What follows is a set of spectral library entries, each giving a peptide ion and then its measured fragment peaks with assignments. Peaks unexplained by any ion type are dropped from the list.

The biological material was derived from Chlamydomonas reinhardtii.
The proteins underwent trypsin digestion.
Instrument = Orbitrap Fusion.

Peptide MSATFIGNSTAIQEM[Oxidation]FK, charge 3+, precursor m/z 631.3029
120.081 19 imm(F)
147.113 19 y1
191.085 32 a2
201.069 22 b2-H2O
219.080 23 b2
221.128 16 internal TF-CO
242.149 20 internal IQ
249.123 15 internal TF
272.106 32 b3-H2O
285.155 15 internal IGN
373.154 16 b4-H2O
407.192 20 internal SATF
506.260 18 y4-CH4SO
538.234 19 b5
570.259 46 y4
634.319 21 y5-CH4SO
651.316 17 b6
680.306 23 y5-H2O
681.291 20 y5-NH3
698.318 100 y5
747.403 24 y6-CH4SO
811.400 56 y6
818.440 28 y7-CH4SO
882.438 66 y7
983.488 20 y8
1070.517 29 y9
1223.573 15 y11-H2O
Conf.: 0.99

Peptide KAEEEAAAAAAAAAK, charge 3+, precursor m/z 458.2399
129.102 37 y1-H2O
147.113 22 y1
200.139 17 b2
214.118 26 internal AAA
218.150 19 y2
285.155 23 internal AAAA
289.187 28 y3
311.171 19 b3-H2O
360.224 25 y4
431.260 71 y5
502.298 83 y6
573.335 97 y7
587.265 38 b5
644.372 32 y8
658.302 72 b6
715.408 29 y9
729.341 100 b7
800.378 56 b8
871.413 19 b9
Conf.: 0.99